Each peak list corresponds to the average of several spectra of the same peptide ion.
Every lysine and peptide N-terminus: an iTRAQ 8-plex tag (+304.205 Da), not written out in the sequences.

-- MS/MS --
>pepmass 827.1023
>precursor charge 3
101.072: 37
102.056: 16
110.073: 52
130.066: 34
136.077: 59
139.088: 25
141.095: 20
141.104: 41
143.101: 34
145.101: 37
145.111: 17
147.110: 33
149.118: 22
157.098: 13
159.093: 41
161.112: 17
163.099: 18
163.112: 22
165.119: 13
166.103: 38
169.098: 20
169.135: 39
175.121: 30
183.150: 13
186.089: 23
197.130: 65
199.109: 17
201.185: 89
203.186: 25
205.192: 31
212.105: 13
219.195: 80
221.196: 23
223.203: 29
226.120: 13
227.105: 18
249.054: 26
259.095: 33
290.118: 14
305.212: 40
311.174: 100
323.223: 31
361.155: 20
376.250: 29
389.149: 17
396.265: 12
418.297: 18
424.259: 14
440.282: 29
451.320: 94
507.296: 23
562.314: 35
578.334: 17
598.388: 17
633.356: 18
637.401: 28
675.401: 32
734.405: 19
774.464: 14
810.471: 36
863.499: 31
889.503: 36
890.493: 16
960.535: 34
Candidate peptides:
  AADLVDALGQEN(deam)NPEWK (prob. 0.50)
  AADLVDALGQENN(deam)PEWK (prob. 0.45)
Localization is not certain.
Peak identities, assuming the first: 101.072: immonium Q | 102.056: immonium E | 159.093: immonium W | 305.212: cleaved tag | 376.250: b1 | 451.320: y1 | 562.314: b3 | 637.401: y2 | 675.401: b4 | 774.464: b5 | 863.499: y4 | 889.503: b6 | 890.493: b6 isotope | 960.535: b7

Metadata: The sample derives from Escherichia coli. MS2 fragmentation method: HCD.